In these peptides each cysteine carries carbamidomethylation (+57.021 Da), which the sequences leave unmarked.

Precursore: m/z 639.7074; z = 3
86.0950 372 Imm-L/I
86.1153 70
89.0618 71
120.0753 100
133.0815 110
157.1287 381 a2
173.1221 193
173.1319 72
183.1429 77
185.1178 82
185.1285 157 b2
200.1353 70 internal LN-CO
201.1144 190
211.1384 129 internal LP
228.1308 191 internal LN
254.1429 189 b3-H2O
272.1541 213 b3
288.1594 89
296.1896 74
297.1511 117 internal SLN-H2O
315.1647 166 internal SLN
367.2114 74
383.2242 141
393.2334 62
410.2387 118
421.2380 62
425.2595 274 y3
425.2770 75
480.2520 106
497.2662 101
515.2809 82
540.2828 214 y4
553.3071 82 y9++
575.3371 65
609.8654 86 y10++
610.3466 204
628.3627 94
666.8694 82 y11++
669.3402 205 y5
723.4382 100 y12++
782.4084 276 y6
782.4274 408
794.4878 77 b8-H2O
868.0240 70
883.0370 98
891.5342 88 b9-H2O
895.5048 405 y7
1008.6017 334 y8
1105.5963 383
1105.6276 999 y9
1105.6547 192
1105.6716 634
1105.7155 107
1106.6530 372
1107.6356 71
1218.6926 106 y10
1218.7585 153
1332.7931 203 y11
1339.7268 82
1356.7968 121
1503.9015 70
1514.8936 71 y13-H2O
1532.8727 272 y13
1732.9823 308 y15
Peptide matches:
- ALSLSLNLPLILEDHLR: secure, 99%
Chemical formula: C87H149N23O25; Monoisotopic mass: 1916.1095 Da; Precursor error: -4.8 ppm; Explained intensity: 55%; Bonds covered: 13 of 16; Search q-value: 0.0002; Protein: tRNA N6-adenosine threonylcarbamoyltransferase (tsaD, P55996); Taxon: Helicobacter pylori; Neutral mass: 1916.100 Da

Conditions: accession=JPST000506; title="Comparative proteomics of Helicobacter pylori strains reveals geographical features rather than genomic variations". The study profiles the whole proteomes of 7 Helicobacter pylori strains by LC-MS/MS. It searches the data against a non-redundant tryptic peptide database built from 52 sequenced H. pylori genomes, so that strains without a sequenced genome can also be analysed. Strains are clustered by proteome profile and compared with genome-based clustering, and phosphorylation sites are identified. The sample: organism: Helicobacter pylori. Digestion was done with trypsin.